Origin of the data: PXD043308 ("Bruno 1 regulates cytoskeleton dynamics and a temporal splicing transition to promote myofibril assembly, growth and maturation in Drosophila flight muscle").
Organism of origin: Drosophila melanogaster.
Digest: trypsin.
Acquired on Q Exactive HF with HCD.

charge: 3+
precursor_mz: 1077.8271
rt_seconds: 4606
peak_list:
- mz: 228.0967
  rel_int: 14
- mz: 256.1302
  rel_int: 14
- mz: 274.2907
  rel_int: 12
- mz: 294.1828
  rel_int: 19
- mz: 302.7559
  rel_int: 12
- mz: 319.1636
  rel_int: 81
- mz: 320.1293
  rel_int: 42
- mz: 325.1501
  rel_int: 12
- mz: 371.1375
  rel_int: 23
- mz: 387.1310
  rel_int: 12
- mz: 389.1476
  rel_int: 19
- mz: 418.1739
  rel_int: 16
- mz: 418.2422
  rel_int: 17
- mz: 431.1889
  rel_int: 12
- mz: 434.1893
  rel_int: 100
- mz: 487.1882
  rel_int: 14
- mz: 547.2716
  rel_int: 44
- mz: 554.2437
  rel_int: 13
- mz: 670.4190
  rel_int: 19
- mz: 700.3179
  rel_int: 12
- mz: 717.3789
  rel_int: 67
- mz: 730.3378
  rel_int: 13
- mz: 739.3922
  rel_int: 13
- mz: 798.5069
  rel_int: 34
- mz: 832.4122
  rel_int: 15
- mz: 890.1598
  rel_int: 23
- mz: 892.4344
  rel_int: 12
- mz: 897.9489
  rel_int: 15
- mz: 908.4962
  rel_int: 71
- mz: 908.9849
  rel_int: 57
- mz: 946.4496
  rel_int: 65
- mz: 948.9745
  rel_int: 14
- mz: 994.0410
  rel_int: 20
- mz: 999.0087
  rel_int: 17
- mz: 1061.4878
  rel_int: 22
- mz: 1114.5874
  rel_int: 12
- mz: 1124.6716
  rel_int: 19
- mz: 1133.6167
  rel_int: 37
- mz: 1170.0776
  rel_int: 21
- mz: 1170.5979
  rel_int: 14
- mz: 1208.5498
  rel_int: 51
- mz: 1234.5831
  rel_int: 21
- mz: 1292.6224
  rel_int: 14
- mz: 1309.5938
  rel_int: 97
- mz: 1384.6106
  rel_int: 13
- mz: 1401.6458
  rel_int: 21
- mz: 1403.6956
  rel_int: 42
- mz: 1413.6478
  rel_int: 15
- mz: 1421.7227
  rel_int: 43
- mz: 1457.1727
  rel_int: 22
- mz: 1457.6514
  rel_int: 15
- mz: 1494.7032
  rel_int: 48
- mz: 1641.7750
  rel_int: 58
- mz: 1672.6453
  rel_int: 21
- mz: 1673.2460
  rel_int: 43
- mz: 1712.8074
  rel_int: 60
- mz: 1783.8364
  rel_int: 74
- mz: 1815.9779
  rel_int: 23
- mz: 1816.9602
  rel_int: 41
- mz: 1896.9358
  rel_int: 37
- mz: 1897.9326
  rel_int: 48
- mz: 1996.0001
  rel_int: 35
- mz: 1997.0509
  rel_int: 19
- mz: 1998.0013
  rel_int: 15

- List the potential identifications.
    M[Oxidation]ATSGANDEDEVVIAAFK[Carbamidomethyl]TFDNDGLIDGDK: good

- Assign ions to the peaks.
  b3-CH4SO 256.13, y3 319.16, b3 320.13, b4-H2O 389.15, y4 434.19, y5 547.27, y7 717.38, y8 832.41, y16 2+ 892.43, y9 946.45, y17 2+ 948.97, y10 1061.49, y21 2+ 1170.08, y11 1208.55, y22 2+ 1234.58, y12 1309.59, b27 2+ 1457.17, y13 1494.70, y14 1641.78, y15 1712.81, y16 1783.84, y17 1896.94, y17 iso1 1897.93, y18 1996.00